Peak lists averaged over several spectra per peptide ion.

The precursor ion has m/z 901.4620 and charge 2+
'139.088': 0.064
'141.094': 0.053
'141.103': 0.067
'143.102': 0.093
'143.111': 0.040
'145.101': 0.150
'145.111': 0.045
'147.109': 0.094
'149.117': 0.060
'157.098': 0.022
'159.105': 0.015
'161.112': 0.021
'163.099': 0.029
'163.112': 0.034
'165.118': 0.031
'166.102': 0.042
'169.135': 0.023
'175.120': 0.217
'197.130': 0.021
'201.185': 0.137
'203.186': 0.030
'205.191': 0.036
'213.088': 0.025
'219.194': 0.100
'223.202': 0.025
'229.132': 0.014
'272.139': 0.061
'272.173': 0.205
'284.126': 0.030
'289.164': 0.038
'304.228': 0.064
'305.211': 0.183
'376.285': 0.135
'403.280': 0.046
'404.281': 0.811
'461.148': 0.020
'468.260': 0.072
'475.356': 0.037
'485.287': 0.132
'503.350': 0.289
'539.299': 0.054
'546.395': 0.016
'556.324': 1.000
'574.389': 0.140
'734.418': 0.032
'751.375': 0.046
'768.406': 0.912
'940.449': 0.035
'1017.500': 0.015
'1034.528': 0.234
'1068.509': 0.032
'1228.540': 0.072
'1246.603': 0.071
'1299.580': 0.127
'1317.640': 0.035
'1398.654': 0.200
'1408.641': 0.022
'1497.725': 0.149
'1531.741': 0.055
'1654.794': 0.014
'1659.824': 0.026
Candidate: (+304.21)-VVAC(+57.02)QGDPDAPVNR (99%)
Modified residues: an iTRAQ 8-plex tag on the N-terminus and carbamidomethylation on C4 | Elemental formula: C68[13C]7H124N23[15N]O25S | Monoisotopic mass: 1800.9095 Da | Intensity explained: 74% | Cleavages seen: 10 of 13 | From protein: Periplasmic nitrate reductase (napA, P33937) | Location: 64-77 | Order not fixed by the main ion series: G6-D7, P8-D9, P11-V12
Peak labels:
y1: 175.120
y2: 289.164
y4: 485.287
y5: 556.324
y7: 768.406
y9: 940.449
y10: 1068.509
y11: 1228.540
y12: 1299.580
y13: 1398.654
b1: 404.281
b2: 503.350
b3: 574.389
b4: 734.418
b7: 1034.528
b9: 1246.603
b10: 1317.640
y2-NH3: 272.139
y4-NH3: 468.260
y5-NH3: 539.299
y7-NH3: 751.375
b7-NH3: 1017.500
a1: 376.285
a2: 475.356
a3: 546.395
int. PV-CO: 169.135
int. PV: 197.130
int. DP: 213.088
int. PDA: 284.126
int. C(+57.02)QGD: 461.148
intact tag: 305.211

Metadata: Source species: Escherichia coli. These are HCD spectra.